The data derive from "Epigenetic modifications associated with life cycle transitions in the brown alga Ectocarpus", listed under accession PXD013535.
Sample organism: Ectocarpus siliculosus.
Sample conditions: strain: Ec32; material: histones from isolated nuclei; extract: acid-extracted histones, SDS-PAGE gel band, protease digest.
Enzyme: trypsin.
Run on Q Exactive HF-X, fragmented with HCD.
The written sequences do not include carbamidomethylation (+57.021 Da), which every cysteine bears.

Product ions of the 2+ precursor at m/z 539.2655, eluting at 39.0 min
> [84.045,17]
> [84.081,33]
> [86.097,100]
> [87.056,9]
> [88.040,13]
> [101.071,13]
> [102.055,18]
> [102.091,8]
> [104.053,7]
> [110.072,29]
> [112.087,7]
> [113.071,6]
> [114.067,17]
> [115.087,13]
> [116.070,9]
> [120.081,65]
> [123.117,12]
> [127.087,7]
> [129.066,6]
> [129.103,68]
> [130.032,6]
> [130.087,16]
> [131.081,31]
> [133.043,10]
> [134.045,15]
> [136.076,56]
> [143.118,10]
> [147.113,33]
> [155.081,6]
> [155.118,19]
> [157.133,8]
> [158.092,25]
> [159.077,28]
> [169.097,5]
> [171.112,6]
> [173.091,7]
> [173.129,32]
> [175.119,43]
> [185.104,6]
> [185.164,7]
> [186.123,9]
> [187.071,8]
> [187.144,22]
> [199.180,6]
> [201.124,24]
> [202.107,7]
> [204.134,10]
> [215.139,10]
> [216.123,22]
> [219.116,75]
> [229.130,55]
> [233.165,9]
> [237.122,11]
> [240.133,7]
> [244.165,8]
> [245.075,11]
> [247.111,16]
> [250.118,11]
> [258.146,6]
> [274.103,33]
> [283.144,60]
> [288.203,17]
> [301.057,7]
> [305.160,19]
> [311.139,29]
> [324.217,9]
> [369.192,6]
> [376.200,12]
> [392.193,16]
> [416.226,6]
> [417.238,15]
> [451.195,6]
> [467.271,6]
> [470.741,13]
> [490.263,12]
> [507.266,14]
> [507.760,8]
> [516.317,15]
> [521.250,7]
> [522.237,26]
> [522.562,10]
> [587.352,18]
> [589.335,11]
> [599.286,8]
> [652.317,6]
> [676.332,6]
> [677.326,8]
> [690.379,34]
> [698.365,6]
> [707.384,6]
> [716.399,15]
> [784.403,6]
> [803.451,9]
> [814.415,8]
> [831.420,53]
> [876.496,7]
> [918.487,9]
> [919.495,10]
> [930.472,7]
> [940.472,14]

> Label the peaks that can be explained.
175.119 [y_1] | 288.203 [y_2] | 516.317 [y_4] | 587.352 [y_5] | 716.399 [y_6] | 831.420 [y_7] | 247.111 [b_2] | 158.092 [y_1-NH3] | 219.116 [a_2] | 507.266 [precursor-CH4SO 2+] | 84.045 [imm(E-H2O)] | 86.097 [imm(L/I)] | 88.040 [imm(D)] | 102.055 [imm(E)] | 104.053 [imm(M)] | 112.087 [imm(R-NH3)]

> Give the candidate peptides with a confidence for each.
- M[+15.9949]VDEAVELR, 99%
Probably mixed in: SADITVESVR (2+), giving 159.077 [b_2] | 274.103 [b_3] | 490.263 [y_4] | 589.335 [y_5] | 690.379 [y_6] | 918.487 [y_8]